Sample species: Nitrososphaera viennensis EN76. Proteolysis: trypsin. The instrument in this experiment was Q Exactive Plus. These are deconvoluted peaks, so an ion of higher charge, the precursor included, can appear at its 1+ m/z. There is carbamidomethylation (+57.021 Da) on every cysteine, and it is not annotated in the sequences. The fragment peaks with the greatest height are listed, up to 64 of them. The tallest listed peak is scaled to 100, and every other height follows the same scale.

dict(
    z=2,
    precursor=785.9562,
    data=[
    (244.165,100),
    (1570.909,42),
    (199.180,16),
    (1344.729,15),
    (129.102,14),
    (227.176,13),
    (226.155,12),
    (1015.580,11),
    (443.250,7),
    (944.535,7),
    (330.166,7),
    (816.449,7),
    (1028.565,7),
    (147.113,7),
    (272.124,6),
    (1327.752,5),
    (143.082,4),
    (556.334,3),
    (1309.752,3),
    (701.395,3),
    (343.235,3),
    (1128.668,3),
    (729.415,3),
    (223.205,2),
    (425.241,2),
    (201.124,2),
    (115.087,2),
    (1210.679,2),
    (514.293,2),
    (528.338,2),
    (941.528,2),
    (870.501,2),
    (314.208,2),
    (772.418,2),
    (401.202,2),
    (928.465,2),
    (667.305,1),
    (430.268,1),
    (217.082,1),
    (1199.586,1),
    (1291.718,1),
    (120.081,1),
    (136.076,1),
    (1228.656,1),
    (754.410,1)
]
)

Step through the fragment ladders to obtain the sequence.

The neutral mass calculated from the precursor m/z 785.9562 and charge 2+ is 1569.898 Da.

y series (read from the C-terminus; start 19.018, water plus a proton):
y1 147.113: +128.095 = K
y2 244.165: +97.052 = P
y3 343.235: +99.070 = V
y4 430.268: +87.033 = S
y ion 816.449: +386.181 = residues left unassigned
y ion 944.535: +128.086 = K
y ion 1015.580: +71.045 = A
y ion 1128.668: +113.088 = L/I
y ion 1344.729: +216.061 = tentatively D + T, or E + S, order unknown
What is left from the last y ion to MH+: 226.18 = maybe L/I + L/I

b ions: N-terminus first, starting mass one proton (1.007):
b2 227.176: +226.169 = maybe L/I + L/I
b3 314.208: +87.032 = S
b4 443.250: +129.042 = E
b5 556.334: +113.084 = L/I
b ion 870.501: +314.167 = tentatively K + W, order unknown
b ion 941.528: +71.027 = A
b ion 1028.565: +87.037 = S
b ion 1327.752: +299.187 = residues left unassigned
Whole peptide (MH+, less water) minus the last b ion: 225.14 = tentatively K + P, order unknown

From b 870.501, y 816.449 and the neutral mass: 115.04 = D
From b 1028.565, y 430.268 and the neutral mass: 113.08 = L/I

Combined: <gap 226.169>SELAKDASLSVPK. These steps give only the mass of each gap. Each L may be isoleucine.

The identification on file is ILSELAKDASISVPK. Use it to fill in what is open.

226.169 Da is IL, whose residues add up to 226.168.
Total: 1569.898 Da calculated, 1569.898 Da from the precursor.

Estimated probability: 0.99
Peak identities:
147.113	y1 +K
244.165	y2 +P
343.235	y3 +V
430.268	y4 +S
816.449	y8
944.535	y9 +K
1015.580	y10 +A
1128.668	y11 +L
1344.729	y13 +SE
729.415	y14(2+) +L
227.176	b2 +IL
314.208	b3 +S
443.250	b4 +E
556.334	b5 +L
870.501	b8 +AKD
941.528	b9 +A
1028.565	b10 +S
1327.752	b13 +ISV
129.102	y1-H2O
226.155	y2-H2O
425.241	b4-H2O
1210.679	b12-H2O
1309.752	b13-H2O
199.180	a2
528.338	a5
1570.909	precursor
201.124	LS internal
217.082	SE internal
330.166	LSE internal
401.202	SELA internal